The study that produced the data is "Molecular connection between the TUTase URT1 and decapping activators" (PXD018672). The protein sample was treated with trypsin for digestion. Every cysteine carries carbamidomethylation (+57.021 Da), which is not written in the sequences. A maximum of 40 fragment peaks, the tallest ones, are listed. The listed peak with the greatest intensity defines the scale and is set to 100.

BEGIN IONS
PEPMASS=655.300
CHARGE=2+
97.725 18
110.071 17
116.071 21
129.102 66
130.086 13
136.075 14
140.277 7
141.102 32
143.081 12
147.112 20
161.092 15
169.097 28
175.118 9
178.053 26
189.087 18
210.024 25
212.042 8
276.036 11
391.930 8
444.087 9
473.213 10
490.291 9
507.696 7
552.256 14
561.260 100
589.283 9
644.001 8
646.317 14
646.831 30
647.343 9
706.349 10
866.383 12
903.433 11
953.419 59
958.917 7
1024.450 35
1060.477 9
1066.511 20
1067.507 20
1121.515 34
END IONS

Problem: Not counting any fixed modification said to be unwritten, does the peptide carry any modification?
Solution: No.

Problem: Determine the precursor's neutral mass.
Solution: 1308.585 Da = 2 × (m/z − 1.00728).

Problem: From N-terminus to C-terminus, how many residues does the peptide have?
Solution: A total of 12 residues.

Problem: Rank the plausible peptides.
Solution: STPASCSEETLK
Certainty: high

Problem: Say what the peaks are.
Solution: 129.102: y1-18, 130.086: y1-17, 141.102: internal-PA-28, 147.112: y1, 161.092: a2, 169.097: internal-PA, 189.087: b2, 490.291: y4, 552.256: y10-18^2+, 561.260: y10^2+, 706.349: y6, 866.383: y7, 953.419: y8, 1024.450: y9, 1121.515: y10

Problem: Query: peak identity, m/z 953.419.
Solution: At m/z 953.419: y8, corresponding to the last 8 residues (SCSEETLK), charge 1+.

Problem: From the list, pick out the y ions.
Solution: y1, y4, y6, y7, y8, y9 and y10.